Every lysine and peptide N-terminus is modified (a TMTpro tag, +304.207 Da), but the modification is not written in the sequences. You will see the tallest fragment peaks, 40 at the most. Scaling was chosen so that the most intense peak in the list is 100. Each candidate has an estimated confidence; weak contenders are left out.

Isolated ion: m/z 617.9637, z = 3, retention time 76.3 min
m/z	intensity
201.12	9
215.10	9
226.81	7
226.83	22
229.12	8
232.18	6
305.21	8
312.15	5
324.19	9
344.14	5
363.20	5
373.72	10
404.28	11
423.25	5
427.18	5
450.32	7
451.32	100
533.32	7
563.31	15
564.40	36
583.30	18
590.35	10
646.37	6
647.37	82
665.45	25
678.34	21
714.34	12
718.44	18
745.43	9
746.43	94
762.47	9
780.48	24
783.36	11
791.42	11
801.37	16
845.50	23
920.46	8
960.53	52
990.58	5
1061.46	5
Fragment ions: 363.20 y_3+; 563.31 y_5+; 678.34 y_6+; 791.42 y_7+; 920.46 y_8+; 583.30 b_2+; 714.34 b_3+; 801.37 b_4+; 1061.46 b_6+; 783.36 b_4-H2O+; 305.21 intact tag
Likeliest peptide: YDMSMEIDSLTSR (prob. 0.99)
Chemical formula: C71[13C]7H127N17[15N]2O28S2; Monoisotopic mass: 1850.8715 Da; Intensity explained: 17%; Protein: Peptidase C1A papain C-terminal domain-containing protein (Bd3247, Q6MIB8); Protein positions: 43-55; Measured neutral mass: 1850.869 Da; Order not fixed by the main ion series: Y1-D2, S9-L10, T11-R13

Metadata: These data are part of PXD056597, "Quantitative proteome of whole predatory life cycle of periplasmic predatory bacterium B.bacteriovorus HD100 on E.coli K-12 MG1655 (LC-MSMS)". Species of origin: Bdellovibrio bacteriovorus HD100. The sample: strain: HD100 and K-12 MG1655; material: cell pellet; genotype: wild type; medium: Ca/HEPES buffer. For digestion, trypsin was used. Tandem mass spectra were obtained on Orbitrap Fusion Lumos.